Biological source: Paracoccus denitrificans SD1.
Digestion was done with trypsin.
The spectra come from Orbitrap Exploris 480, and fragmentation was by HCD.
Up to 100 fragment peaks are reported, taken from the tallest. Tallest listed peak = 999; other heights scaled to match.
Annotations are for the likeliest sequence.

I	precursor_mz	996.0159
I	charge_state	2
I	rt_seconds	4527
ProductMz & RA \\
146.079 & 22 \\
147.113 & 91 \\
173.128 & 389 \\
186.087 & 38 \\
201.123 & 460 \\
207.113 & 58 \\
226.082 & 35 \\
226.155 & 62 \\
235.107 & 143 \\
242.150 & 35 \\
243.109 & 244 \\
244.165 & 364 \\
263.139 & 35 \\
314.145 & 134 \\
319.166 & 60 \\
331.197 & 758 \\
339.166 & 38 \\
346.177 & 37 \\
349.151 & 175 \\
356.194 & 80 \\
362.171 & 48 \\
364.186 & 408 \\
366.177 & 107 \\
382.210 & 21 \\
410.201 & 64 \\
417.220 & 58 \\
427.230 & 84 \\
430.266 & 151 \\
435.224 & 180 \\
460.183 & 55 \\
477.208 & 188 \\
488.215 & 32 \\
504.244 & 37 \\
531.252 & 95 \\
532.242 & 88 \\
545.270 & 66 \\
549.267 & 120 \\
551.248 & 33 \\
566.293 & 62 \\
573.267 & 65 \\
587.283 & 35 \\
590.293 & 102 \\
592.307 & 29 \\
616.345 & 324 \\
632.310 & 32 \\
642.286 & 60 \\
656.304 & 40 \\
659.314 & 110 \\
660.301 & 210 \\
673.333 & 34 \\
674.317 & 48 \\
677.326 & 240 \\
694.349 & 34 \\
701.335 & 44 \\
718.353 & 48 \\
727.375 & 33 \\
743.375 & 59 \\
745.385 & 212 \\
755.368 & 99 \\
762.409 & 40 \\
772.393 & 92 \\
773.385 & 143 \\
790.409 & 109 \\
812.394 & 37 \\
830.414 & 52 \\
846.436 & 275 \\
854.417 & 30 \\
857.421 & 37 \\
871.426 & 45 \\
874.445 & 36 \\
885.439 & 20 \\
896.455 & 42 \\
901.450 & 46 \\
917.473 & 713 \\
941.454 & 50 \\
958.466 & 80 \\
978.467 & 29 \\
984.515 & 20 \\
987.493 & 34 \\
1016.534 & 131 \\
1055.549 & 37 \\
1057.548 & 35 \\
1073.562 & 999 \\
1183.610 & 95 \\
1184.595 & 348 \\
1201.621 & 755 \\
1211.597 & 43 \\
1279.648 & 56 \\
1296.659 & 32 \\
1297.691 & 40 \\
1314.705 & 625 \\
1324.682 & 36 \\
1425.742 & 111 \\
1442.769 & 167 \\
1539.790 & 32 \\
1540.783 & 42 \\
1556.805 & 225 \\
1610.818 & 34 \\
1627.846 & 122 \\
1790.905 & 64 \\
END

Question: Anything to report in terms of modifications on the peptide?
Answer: No, there is none to report.

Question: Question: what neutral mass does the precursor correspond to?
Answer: The neutral mass is 1990.017 Da, from (m/z − 1.00728) × 2.

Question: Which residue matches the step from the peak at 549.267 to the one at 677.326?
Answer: The step is 128.059; glutamine (Q) has residue mass 128.059 and matches it.

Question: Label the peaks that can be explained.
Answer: 147.113 (y1); 244.165 (y2); 331.197 (y3); 430.266 (y4); 616.345 (y5); 745.385 (y6); 846.436 (y7); 917.473 (y8); 1016.534 (y9); 1073.562 (y10); 1201.621 (y11); 1314.705 (y12); 1442.769 (y13); 1556.805 (y14); 1627.846 (y15); 1790.905 (y16); 201.123 (b2); 364.186 (b3); 435.224 (b4); 549.267 (b5); 677.326 (b6); 790.409 (b7); 226.155 (y2-H2O); 727.375 (y6-H2O); 1055.549 (y10-H2O); 1183.610 (y11-H2O); 1184.595 (y11-NH3); 592.307 (y11-H2O²⁺); 1425.742 (y13-NH3); 1539.790 (y14-NH3); 1610.818 (y15-NH3); 346.177 (b3-H2O); 531.252 (b5-H2O); 532.242 (b5-NH3); 659.314 (b6-H2O); 660.301 (b6-NH3); 772.393 (b7-H2O); 773.385 (b7-NH3); 901.450 (b8-NH3); 958.466 (b9-NH3); 173.128 (a2); 762.409 (a7); 987.493 (p-NH3²⁺); 186.087 (int. AN); 207.113 (int. YA-CO); 235.107 (int. YA); 242.150 (int. QL); 243.109 (int. NQ); 263.139 (int. VY); 314.145 (int. ANQ); 349.151 (int. YAN); 356.194 (int. NQL); 427.230 (int. ANQL); 477.208 (int. YANQ); 488.215 (int. ATEW); 1540.783 (y14-NH3 M+1)

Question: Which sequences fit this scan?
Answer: TVYANQLQGVATEWVSPK (99%)

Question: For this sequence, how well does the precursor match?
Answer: With a calculated m/z of 996.0153, the error comes to +0.6 ppm.

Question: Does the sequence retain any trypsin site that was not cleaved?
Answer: None were missed.

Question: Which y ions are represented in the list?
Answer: y1, y2, y3, y4, y5, y6, y7, y8, y9, y10, y11, y12, y13, y14, y15 and y16.

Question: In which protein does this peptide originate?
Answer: Sarcosine oxidase subunit beta (Pden_0512, A1AZD0), residues 142 to 159.